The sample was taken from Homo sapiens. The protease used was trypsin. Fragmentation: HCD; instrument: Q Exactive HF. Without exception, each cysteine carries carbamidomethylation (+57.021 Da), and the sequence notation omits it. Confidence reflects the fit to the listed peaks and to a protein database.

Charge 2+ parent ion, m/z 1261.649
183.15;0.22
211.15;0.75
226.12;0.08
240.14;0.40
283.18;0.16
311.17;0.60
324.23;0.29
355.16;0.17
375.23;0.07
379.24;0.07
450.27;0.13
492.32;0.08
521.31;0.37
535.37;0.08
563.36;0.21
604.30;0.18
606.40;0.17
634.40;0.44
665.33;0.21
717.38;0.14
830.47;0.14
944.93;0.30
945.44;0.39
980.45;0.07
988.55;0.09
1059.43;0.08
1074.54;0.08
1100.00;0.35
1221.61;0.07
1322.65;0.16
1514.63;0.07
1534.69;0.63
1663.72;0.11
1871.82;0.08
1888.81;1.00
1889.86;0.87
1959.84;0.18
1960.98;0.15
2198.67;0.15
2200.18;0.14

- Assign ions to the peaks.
  183.15 -> a2; 211.15 -> b2; 240.14 -> PAA internal; 311.17 -> PAAA internal; 324.23 -> b3; 355.16 -> PQE internal; 375.23 -> y3; 492.32 -> b5; 535.37 -> a6; 563.36 -> b6; 604.30 -> y5; 606.40 -> a7; 634.40 -> b7; 717.38 -> y6; 830.47 -> y7; 988.55 -> b10; 1074.54 -> y9; 1221.61 -> y10; 1322.65 -> y11

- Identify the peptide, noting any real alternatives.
  PLIPAAAPQEPDTFEDIINDVEK (confidence 99%)

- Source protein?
  Aromatic-L-amino-acid decarboxylase (DDC, P20711), residues 40 to 62.

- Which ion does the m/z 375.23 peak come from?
  m/z 375.23: y3, the last 3 residues (VEK), charge 1+.

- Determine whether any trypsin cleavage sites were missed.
  No missed sites.

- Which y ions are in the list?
  y3, y5, y6, y7, y9, y10 and y11.